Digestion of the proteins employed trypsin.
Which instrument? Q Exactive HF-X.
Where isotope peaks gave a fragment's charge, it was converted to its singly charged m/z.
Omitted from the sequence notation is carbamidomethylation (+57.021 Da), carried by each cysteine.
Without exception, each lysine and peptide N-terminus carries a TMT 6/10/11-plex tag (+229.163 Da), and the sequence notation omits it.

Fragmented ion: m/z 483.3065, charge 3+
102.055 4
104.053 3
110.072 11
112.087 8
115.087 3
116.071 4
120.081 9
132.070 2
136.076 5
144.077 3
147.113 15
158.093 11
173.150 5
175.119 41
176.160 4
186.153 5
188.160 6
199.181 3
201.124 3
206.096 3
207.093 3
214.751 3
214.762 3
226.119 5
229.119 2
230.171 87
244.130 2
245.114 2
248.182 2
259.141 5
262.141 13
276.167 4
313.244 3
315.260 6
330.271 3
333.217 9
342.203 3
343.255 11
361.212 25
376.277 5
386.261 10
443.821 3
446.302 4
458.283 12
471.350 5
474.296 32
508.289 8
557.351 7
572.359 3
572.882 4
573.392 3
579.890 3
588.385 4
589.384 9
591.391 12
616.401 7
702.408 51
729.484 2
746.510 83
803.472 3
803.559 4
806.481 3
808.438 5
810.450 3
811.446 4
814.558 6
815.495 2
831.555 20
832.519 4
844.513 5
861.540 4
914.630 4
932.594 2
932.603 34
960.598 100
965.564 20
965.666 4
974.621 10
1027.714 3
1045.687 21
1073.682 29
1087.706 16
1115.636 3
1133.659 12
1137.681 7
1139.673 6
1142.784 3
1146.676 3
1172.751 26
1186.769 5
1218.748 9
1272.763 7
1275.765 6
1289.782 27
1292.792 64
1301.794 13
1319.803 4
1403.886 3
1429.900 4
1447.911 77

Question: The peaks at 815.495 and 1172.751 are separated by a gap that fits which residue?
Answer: That is a gap of 357.256, so it matches lysine (K) with a TMT 6/10/11-plex tag (residue mass 357.258).

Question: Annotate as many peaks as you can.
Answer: 175.119 = y1 | 276.167 = y2 | 746.510 = y4 | 861.540 = y5 | 974.621 = y6 | 1087.706 = y7 | 361.212 = b1 | 474.296 = b2 | 702.408 = b4 | 815.495 = b5 | 1172.751 = b6 | 158.093 = y1-NH3 | 259.141 = y2-NH3 | 616.401 = y3-NH3 | 729.484 = y4-NH3 | 844.513 = y5-NH3 | 333.217 = a1 | 446.302 = a2 | 1447.911 = prec | 342.203 = int. LLD | 104.053 = Imm-M | 112.087 = Imm-R-NH3 | 230.171 = cleaved tag

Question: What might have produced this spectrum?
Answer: MLLDIKTR
Conf.: 99%

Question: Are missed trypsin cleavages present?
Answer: The peptide has 1, after K6.

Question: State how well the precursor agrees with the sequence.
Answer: The calculated value is m/z 483.3072, and the resulting error is -1.5 ppm.

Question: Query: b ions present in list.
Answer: b1, b2, b4, b5 and b6.